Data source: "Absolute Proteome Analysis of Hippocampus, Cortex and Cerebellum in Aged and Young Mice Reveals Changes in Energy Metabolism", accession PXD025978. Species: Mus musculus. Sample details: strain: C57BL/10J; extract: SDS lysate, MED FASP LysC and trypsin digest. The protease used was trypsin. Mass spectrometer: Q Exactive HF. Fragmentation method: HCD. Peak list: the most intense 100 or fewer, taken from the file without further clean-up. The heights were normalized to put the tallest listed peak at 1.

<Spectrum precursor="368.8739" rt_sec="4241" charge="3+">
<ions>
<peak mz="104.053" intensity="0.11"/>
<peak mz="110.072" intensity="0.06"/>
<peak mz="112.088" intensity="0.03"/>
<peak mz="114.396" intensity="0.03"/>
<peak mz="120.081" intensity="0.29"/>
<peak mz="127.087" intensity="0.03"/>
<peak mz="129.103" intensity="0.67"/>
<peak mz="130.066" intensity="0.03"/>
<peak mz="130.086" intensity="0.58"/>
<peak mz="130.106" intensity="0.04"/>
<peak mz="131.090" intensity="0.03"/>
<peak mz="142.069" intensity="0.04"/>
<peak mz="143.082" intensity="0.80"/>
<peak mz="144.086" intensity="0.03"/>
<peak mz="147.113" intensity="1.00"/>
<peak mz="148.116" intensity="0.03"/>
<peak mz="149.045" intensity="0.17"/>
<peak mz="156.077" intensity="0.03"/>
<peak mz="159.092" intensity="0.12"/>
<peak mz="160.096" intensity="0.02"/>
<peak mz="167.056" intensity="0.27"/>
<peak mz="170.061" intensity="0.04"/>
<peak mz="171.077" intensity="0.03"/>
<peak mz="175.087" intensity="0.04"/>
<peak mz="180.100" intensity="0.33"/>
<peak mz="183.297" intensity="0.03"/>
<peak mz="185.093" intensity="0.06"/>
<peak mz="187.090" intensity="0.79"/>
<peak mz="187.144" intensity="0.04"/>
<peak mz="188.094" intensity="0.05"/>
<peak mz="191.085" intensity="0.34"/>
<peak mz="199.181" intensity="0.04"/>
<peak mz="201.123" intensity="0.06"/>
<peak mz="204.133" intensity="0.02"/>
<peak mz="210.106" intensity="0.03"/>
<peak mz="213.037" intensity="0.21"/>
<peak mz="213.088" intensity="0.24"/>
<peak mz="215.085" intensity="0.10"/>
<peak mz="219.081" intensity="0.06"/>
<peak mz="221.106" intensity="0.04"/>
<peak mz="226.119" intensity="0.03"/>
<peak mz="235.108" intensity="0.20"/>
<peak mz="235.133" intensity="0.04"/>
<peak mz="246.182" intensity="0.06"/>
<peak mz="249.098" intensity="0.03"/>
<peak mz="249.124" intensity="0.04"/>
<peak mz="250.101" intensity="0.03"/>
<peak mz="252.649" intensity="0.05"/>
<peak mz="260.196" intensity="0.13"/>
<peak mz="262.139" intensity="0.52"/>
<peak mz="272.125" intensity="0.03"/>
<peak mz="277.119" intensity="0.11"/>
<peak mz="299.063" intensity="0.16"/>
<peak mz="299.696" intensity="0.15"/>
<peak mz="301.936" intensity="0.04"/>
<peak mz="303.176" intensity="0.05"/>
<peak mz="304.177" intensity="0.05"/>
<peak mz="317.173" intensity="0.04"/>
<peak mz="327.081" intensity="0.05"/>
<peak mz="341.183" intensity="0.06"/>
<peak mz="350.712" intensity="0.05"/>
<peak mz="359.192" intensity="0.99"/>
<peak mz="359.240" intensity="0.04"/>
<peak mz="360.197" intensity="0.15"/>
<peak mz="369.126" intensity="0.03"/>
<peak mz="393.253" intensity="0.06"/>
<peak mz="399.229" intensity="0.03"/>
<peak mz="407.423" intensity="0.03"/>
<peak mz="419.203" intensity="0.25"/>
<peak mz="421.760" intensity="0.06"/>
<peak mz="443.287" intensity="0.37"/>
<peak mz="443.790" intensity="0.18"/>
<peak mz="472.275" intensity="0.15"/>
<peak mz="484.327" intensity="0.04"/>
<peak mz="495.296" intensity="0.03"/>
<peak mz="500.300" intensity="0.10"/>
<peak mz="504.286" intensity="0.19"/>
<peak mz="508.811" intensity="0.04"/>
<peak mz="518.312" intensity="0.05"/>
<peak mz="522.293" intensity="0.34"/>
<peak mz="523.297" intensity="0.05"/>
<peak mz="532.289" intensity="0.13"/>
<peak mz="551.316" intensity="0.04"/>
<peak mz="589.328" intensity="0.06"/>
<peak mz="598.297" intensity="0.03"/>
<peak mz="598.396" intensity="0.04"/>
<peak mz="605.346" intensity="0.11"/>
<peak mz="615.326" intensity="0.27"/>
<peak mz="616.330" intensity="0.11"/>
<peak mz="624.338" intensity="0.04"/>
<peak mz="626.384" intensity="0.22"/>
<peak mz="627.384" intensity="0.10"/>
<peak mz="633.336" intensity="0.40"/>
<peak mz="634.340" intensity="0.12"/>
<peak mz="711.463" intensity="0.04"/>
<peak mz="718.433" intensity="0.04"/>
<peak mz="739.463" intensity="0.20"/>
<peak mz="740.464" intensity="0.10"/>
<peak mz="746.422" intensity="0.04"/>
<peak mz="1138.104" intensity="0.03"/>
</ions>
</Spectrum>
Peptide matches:
1. DFRITLPDK (firm)
Modifications: none; Calculated monoisotopic mass: 1103.5975 Da; Precursor error: +2.1 ppm; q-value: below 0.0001; Taxon: Mus musculus; Neutral mass: 1103.600 Da
Explained peaks: immonium R-NH3 112.088, immonium F 120.081, y1-H2O 129.103, y1-NH3 130.086, y1-H2O M+1 130.106, y1-NH3 M+1 131.090, y1 147.113, y1 M+1 148.116, y3 2+ 180.100, int PD-CO 185.093, b3 2+ 210.106, int PD 213.088, a2 235.108, y2 262.139, int FR 304.177, b5 2+ 317.173, y3-H2O 341.183, y3 359.192, y3 M+1 360.197, b3 419.203, y7 2+ 421.760, y4 472.275, int RITL 484.327, y8 2+ 495.296, int FRIT 518.312, b4 532.289, b5-H2O 615.326, b5-H2O M+1 616.330, b5 633.336, b5 M+1 634.340, b6 746.422